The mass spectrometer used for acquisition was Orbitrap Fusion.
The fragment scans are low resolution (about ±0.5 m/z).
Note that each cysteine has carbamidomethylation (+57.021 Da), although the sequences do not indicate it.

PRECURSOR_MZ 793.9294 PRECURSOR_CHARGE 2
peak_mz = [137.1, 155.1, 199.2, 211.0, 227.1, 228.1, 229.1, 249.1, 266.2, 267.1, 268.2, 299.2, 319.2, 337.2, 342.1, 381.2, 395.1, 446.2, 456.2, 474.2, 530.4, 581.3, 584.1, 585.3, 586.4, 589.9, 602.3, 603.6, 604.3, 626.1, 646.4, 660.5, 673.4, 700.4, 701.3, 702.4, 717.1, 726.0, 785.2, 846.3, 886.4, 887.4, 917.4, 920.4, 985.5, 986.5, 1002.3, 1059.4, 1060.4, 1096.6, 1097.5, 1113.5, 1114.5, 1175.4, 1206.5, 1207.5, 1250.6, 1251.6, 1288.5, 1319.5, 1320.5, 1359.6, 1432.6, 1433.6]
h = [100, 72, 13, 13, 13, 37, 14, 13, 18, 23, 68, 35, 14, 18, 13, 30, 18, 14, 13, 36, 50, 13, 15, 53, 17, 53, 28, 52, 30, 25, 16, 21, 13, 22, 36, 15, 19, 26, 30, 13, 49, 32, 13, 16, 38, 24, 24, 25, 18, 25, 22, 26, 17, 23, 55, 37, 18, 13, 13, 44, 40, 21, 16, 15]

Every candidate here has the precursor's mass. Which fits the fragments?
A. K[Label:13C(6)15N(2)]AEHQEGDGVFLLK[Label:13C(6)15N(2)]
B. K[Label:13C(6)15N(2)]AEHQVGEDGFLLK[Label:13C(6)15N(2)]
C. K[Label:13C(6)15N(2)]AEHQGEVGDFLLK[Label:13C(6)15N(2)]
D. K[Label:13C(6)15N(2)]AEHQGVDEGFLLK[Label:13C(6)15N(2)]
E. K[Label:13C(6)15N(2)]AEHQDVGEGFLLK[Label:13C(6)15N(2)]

Final answer: B, K[Label:13C(6)15N(2)]AEHQVGEDGFLLK[Label:13C(6)15N(2)]. A count of matched b and y ions gives 20 for A, 24 for B, 22 for C, 21 for D and 21 for E.

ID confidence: secure
Marked peaks: 137.1 is y1-H2O, 155.1 is y1, 268.2 is y2, 319.2 is b3-H2O, 337.2 is b3, 381.2 is y3, 446.2 is a4, 456.2 is b4-H2O, 474.2 is b4, 530.4 is b10^2, 585.3 is y5, 586.4 is y5+i, 602.3 is b5, 626.1 is y11^2, 660.5 is b12^2, 673.4 is a6, 700.4 is y6, 701.3 is b6, 702.4 is b6+i, 726.0 is y13^2, 785.2 is parent-H2O^2, 886.4 is y8, 985.5 is y9, 986.5 is y9+i, 1002.3 is b9, 1059.4 is b10, 1060.4 is b10+i, 1096.6 is y10-NH3, 1097.5 is y10-NH3+i, 1113.5 is y10, 1114.5 is y10+i, 1206.5 is b11, 1207.5 is b11+i, 1250.6 is y11, 1251.6 is y11+i, 1319.5 is b12, 1320.5 is b12+i, 1432.6 is b13, 1433.6 is b13+i